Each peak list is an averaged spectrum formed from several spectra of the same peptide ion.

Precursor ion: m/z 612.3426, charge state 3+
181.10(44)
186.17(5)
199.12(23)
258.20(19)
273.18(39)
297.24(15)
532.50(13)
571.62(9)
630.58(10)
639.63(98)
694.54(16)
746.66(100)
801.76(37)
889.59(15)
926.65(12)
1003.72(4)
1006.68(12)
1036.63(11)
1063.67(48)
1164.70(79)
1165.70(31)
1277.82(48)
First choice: SQGATILTGGVRPAHLEK - probable, 90%
Modifications: none
Molecular formula: C79H135N25O25
Explained intensity: 85%
Source protein: Aminoaldehyde dehydrogenase 1a (AMADH1A, C0P9J6)
Protein positions: 356-373
Taxon: Zea mays
Residues the ladder does not order: S1-G3, T5-I6, G10-R12, P13-K18
Peak identities:
- y6, 694.54
- y9 +GVR, 1006.68
- y10 +G, 1063.67
- y10^2, 532.50
- y11 +T, 1164.70
- y12 +L, 1277.82
- y12^2, 639.63
- y14^2 +TI, 746.66
- b3 +SQG, 273.18
- b12^2, 571.62
- y2-18, 258.20
- y3-18^2, 186.17
- y12-18^2, 630.58
- y16-18^2, 801.76
- b2-17, 199.12
- y11 isotope, 1165.70

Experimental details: The specimen is from Zea mays. Fragmentation = HCD. Fragment m/z values are accurate only to about 0.5.